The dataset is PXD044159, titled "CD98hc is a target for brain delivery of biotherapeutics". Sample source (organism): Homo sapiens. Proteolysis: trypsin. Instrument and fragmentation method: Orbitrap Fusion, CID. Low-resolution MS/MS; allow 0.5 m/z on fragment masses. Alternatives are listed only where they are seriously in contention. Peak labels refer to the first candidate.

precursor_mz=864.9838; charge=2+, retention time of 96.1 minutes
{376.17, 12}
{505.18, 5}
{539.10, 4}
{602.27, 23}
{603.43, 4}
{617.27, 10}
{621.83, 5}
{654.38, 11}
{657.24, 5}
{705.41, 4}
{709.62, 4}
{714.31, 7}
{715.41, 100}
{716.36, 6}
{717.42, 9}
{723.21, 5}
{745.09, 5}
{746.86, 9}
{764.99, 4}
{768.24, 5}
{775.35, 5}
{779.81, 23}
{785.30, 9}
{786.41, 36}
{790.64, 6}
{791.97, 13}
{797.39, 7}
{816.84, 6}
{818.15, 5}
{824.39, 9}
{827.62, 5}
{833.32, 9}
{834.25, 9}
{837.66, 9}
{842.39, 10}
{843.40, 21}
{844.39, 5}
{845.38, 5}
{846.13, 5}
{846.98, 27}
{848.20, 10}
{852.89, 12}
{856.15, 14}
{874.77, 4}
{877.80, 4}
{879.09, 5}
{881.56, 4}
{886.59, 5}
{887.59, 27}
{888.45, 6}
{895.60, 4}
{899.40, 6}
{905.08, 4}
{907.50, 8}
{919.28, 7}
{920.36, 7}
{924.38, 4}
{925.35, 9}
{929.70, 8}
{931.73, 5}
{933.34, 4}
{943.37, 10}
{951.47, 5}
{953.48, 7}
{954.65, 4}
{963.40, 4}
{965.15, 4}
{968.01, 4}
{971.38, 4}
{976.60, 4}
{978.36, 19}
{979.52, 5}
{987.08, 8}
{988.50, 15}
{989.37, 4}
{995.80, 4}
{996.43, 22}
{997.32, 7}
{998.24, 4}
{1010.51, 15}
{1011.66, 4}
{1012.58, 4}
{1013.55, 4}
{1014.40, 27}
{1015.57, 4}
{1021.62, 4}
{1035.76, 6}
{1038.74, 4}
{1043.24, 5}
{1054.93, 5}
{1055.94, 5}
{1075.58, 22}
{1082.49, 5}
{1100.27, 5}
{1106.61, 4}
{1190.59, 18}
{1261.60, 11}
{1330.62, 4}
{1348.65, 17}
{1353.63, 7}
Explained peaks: {"y1 +K[TMT6plex]": 376.17, "y2 +E": 505.18, "y4 +PL": 715.41, "y5 +A": 786.41, "y6 +T": 887.59, "y7 +T": 988.50, "y8 +S": 1075.58, "y9 +D": 1190.59, "y10 +A": 1261.60, "y11 +S": 1348.65, "y13++ +PI": 779.81, "b7": 654.38, "b9 +ST": 842.39, "b10 +T": 943.37, "b11 +A": 1014.40, "b14 +PLE": 1353.63, "y11-H2O": 1330.62, "b8-H2O": 723.21, "b9-H2O": 824.39, "b10-H2O": 925.35, "b11-H2O": 996.43, "precursor-H2O++": 856.15, "y4 iso1": 716.36, "y6 iso1": 888.45, "y7 iso1": 989.37, "b11-H2O iso1": 997.32, "b11 iso1": 1015.57}
Interpretation: LGPISADSTTAPLEK[TMT6plex]
Confidence in the match: 99%
Molecular formula: C73[13C]4H130N17[15N]O26 | Calculated mass: 1727.9508 Da | Precursor mass error: +1.3 ppm | Share of listed intensity explained: 47% | Bond coverage: 11 of 14 | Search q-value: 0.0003 | Protein match: Tenascin-X (TNXB, P22105) | Measured neutral mass: 1727.953 Da | Residues whose order the peaks leave open: L1-G2, P3-I4, P12-L13